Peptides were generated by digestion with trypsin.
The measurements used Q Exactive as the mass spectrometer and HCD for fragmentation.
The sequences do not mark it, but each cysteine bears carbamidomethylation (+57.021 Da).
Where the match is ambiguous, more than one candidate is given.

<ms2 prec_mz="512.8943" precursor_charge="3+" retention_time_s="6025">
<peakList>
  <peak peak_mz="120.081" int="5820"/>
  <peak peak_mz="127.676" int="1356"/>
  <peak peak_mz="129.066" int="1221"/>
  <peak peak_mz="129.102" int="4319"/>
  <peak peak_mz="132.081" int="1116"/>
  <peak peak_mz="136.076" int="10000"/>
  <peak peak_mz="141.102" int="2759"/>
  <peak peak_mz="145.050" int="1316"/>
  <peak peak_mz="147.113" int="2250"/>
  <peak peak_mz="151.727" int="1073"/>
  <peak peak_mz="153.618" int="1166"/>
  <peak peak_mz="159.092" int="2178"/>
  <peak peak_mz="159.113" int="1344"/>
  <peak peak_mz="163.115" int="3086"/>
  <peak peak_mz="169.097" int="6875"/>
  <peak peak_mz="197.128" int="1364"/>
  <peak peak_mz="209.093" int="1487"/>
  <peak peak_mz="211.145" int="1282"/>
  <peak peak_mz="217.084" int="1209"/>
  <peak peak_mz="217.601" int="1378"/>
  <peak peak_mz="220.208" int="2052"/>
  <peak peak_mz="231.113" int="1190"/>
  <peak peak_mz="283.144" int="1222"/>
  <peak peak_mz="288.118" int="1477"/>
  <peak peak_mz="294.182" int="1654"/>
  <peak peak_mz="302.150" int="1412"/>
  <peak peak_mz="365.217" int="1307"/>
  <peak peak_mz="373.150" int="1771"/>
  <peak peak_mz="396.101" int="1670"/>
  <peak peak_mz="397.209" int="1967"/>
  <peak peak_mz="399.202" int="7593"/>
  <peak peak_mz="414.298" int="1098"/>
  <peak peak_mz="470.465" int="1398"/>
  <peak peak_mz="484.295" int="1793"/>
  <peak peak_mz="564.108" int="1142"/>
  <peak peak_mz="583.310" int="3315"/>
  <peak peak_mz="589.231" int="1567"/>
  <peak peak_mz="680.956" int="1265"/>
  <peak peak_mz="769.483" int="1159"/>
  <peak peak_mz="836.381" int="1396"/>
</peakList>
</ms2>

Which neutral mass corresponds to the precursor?
Taking the proton mass 1.00728 off the m/z and then multiplying by 3 gives 1535.661 Da.

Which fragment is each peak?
{"y1 +K": 147.113, "y3 +SY": 397.209, "y5 +SV": 583.310, "b2 +TD": 217.084, "b3 +A": 288.118, "b5 +WD": 589.231, "y1-H2O": 129.102, "int DAW": 373.150, "imm(Y)": 136.076, "imm(W)": 159.092}

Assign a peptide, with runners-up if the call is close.
TDAWDYAMSVSYK
Est. probability: 0.99

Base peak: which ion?
The signal at m/z 136.076 is annotated imm(Y): the immonium ion of tyrosine.

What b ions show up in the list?
b2, b3 and b5.

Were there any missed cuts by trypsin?
No.

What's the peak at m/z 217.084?
m/z 217.084 represents b2, namely the first 2 residues (TD), charge 1+.